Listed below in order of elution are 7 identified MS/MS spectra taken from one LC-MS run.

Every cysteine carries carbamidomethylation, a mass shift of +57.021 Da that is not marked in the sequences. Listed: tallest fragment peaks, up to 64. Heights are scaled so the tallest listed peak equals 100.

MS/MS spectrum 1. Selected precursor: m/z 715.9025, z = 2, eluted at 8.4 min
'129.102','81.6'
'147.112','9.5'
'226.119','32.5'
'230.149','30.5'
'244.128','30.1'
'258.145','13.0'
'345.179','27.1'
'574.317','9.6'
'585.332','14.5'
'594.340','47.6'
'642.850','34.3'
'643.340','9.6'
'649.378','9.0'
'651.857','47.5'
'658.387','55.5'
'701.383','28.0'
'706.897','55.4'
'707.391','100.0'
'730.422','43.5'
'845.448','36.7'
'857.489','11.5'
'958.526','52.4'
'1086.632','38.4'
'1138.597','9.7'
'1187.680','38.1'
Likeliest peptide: DKTKLDRPTTQK
Confidence: firm
PTMs: none
Assigned peaks: 147.11 y1; 574.32 y5; 730.42 y6; 845.45 y7; 958.53 y8; 1086.63 y9; 1187.68 y10; 594.34 y10++; 658.39 y11++; 244.13 b2; 345.18 b3; 701.38 b6; 857.49 b7; 642.85 b11++; 129.10 y1-H2O; 258.15 y2-NH3; 585.33 y10-H2O++; 649.38 y11-H2O++; 226.12 b2-H2O; 706.90 prec-H2O++; 707.39 prec-NH3++; 230.15 int. KT

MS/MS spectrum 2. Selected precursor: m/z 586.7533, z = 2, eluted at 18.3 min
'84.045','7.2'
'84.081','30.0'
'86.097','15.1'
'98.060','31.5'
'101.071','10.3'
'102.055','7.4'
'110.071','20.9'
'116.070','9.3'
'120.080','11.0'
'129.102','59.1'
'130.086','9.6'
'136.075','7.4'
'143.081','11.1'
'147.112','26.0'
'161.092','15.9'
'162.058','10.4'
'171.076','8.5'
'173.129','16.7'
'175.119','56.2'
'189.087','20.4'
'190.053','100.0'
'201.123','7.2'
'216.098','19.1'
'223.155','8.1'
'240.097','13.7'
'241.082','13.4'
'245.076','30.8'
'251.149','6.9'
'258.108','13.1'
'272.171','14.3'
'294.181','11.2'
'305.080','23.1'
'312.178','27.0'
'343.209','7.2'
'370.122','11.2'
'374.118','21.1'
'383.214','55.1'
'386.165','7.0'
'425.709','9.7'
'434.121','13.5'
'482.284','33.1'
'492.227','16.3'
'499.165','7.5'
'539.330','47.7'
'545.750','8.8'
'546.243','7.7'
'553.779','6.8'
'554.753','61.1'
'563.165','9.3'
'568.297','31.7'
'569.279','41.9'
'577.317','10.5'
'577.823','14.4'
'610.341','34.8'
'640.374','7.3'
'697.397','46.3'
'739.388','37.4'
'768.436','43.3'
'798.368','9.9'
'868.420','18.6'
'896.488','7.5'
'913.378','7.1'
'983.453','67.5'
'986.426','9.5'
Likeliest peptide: [+42.0106]-M[+15.9949]DEEQVAHR
Confidence: firm
PTMs: acetylation on the N-terminus and oxidation on M1
Assigned peaks: 175.12 y1; 312.18 y2; 383.21 y3; 482.28 y4; 610.34 y5; 739.39 y6; 868.42 y7; 983.45 y8; 492.23 y8++; 190.05 b1; 305.08 b2; 434.12 b3; 563.17 b4; 425.71 y7-H2O++; 241.08 b2-CH4SO; 370.12 b3-CH4SO; 499.17 b4-CH4SO; 162.06 a1; 554.75 prec-CH4SO++; 374.12 int. DEE; 84.05 E-H2O immonium; 101.07 Q immonium; 102.06 E immonium; 110.07 H immonium
Likely interfering peptide: STSQAGTPVAPR [z=2] - 189.09 b2; 272.17 y2; 343.21 y3; 539.33 y5; 640.37 y6; 697.40 y7; 768.44 y8; 896.49 y9

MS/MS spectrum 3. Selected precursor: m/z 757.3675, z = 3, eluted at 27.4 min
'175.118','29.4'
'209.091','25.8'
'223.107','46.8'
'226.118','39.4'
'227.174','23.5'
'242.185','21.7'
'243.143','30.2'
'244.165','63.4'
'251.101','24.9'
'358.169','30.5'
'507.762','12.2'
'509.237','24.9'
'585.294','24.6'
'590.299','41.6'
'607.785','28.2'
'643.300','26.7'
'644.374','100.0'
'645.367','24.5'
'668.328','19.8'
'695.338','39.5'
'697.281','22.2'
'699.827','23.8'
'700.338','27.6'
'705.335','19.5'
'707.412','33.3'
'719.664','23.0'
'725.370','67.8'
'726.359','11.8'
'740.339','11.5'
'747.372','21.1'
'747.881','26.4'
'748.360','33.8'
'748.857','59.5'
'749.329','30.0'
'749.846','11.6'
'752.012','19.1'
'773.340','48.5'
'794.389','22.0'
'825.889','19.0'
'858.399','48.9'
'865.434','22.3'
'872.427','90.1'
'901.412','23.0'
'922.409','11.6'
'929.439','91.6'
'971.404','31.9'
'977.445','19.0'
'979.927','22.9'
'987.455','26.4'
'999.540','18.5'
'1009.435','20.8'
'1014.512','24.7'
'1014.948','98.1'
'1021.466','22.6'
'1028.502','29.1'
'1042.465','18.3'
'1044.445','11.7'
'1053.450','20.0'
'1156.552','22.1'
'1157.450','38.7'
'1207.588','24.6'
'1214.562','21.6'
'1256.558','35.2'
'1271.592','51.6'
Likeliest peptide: IKADSVREDPGDDPNAPSMGAK
Confidence: good
PTMs: none
Assigned peaks: 590.30 y6; 872.43 y9; 987.46 y10; 1256.56 y13; 1014.95 y20++; 719.66 y21+++; 242.19 b2; 1014.51 b9; 507.76 b9++; 699.83 b13++; 748.36 b14++; 748.86 b14++ M+1

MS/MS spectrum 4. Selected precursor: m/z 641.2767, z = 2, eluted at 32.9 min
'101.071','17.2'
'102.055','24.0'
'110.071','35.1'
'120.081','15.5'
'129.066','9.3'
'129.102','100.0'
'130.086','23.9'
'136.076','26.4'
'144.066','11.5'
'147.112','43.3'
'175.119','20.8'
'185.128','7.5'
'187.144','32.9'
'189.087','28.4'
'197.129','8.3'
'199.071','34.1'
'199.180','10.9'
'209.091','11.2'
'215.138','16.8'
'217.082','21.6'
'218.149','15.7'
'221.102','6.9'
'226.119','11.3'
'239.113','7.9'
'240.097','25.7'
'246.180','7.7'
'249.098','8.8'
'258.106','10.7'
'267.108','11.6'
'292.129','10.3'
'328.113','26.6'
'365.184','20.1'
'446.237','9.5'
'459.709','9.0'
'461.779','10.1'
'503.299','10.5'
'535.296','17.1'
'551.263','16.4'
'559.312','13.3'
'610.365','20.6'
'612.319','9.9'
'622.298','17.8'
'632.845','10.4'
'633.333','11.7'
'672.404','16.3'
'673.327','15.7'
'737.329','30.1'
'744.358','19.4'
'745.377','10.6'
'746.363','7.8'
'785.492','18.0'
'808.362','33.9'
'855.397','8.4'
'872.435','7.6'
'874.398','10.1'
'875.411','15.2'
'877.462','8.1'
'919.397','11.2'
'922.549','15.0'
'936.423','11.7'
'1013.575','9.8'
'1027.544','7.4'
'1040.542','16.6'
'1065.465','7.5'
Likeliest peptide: DTEQADAWM[+15.9949]AK
Confidence: firm
PTMs: oxidation on M9
Assigned peaks: 147.11 y1; 218.15 y2; 365.18 y3; 551.26 y4; 622.30 y5; 737.33 y6; 808.36 y7; 936.42 y8; 1065.47 y9; 217.08 b2; 129.10 y1-H2O; 130.09 y1-NH3; 673.33 y6-CH4SO; 919.40 y8-NH3; 459.71 y8-H2O++; 199.07 b2-H2O; 328.11 b3-H2O; 189.09 a2; 258.11 int. ADA; 101.07 Q immonium; 102.06 E immonium

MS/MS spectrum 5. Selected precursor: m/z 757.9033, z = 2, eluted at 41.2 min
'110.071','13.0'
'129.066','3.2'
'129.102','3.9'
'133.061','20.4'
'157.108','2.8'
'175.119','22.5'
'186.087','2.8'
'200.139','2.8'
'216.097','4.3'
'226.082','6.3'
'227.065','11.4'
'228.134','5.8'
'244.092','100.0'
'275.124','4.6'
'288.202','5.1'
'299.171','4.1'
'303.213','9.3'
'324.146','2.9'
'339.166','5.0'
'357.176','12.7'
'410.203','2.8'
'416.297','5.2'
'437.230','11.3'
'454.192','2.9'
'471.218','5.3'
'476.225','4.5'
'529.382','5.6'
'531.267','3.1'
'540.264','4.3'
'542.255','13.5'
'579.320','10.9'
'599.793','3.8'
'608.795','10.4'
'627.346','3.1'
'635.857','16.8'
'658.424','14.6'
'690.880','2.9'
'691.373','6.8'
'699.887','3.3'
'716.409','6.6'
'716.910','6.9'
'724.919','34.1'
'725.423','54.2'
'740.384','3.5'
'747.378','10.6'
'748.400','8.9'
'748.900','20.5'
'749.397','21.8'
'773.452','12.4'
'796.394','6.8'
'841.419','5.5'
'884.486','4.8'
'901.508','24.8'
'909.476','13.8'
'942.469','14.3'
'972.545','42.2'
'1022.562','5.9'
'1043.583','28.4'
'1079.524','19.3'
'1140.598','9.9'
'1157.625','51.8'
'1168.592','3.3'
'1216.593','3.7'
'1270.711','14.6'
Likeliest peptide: DQINAAQDELIKR with an M+1 precursor
Confidence: good
PTMs: none
Assigned peaks: 175.12 y1; 303.21 y2; 416.30 y3; 529.38 y4; 658.42 y5; 773.45 y6; 901.51 y7; 972.55 y8; 1043.58 y9; 1157.63 y10; 579.32 y10++; 1270.71 y11; 635.86 y11++; 699.89 y12++; 244.09 b2; 357.18 b3; 471.22 b4; 542.26 b5; 157.11 y1-H2O; 884.49 y7-NH3; 1140.60 y10-NH3; 627.35 y11-NH3++; 690.88 y12-H2O++; 691.37 y12-NH3++; 226.08 b2-H2O; 227.07 b2-NH3; 339.17 b3-H2O; 454.19 b4-NH3; 216.10 a2; 748.40 prec-H2O++; 186.09 int. NA; 200.14 int. IN-CO; 228.13 int. IN; 299.17 int. INA; 748.90 prec-H2O++ M+1; 749.40 prec-H2O++ M+2

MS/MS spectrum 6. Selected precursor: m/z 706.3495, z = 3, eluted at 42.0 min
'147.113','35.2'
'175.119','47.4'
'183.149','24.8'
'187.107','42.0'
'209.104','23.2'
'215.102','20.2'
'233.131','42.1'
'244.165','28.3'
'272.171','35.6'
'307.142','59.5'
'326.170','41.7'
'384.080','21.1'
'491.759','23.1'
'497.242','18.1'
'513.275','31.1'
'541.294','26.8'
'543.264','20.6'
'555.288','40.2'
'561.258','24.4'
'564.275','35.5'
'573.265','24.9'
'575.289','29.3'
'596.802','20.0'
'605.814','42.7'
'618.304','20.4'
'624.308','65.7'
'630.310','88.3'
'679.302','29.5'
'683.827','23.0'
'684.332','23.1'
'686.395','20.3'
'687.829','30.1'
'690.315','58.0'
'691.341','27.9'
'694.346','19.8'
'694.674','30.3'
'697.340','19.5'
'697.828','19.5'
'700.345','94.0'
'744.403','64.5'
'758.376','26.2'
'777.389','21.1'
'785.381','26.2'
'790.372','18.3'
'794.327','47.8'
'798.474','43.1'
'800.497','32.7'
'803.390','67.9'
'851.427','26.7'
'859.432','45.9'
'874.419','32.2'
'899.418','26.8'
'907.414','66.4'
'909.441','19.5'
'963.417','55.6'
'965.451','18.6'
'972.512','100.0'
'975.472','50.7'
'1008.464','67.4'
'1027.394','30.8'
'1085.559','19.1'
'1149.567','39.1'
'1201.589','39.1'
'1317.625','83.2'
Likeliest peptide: IDYRPVIDHTLDDKECK
Confidence: firm
PTMs: only the fixed ones
Assigned peaks: 147.11 y1; 307.14 y2; 564.28 y4; 679.30 y5; 794.33 y6; 907.41 y7; 1008.46 y8; 573.27 y9++; 785.38 y13++; 630.31 y15+++; 744.40 b6; 972.51 b8; 555.29 b9++; 605.81 b10++; 777.39 b13++; 596.80 b10-H2O++; 700.35 prec-H2O+++

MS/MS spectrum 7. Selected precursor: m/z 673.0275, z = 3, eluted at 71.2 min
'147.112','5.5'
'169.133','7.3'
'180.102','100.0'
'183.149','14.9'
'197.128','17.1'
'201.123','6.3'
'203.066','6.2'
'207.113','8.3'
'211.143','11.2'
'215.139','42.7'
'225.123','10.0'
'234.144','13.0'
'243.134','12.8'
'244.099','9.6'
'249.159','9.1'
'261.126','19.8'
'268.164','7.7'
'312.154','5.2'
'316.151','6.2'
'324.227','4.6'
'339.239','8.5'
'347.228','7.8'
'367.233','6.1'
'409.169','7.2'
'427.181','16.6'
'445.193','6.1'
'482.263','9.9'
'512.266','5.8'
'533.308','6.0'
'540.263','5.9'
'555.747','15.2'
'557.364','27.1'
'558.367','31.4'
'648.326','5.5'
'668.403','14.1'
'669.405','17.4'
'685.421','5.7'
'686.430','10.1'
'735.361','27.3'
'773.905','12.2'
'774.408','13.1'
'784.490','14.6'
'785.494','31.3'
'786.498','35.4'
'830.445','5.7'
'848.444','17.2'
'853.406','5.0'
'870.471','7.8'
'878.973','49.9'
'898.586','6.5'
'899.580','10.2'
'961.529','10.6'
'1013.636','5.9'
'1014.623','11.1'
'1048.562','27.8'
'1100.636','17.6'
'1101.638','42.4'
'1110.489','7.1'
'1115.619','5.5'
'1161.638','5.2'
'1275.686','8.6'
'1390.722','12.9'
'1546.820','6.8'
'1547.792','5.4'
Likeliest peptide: LM[+15.9949]PLGVDNLSLISDETRK
Confidence: firm
PTMs: oxidation on M2
Assigned peaks: 147.11 y1; 533.31 y4; 648.33 y5; 735.36 y6; 848.44 y7; 961.53 y8; 1048.56 y9; 1161.64 y10; 1275.69 y11; 1390.72 y12; 773.91 y14++; 830.45 y15++; 878.97 y16++; 261.13 b2; 316.15 y5-NH3++; 197.13 b2-CH4SO; 268.16 int. PLG; 367.23 int. PLGV; 445.19 int. ISDE; 482.26 int. PLGVD; 774.41 y14++ M+1

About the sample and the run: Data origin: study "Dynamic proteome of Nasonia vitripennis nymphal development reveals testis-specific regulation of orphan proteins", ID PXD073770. The sample was taken from Nasonia vitripennis. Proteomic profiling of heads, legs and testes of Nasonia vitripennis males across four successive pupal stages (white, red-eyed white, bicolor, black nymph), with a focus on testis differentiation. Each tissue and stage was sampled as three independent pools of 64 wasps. The digesting enzyme was trypsin. Tandem mass spectra were obtained on Q Exactive HF.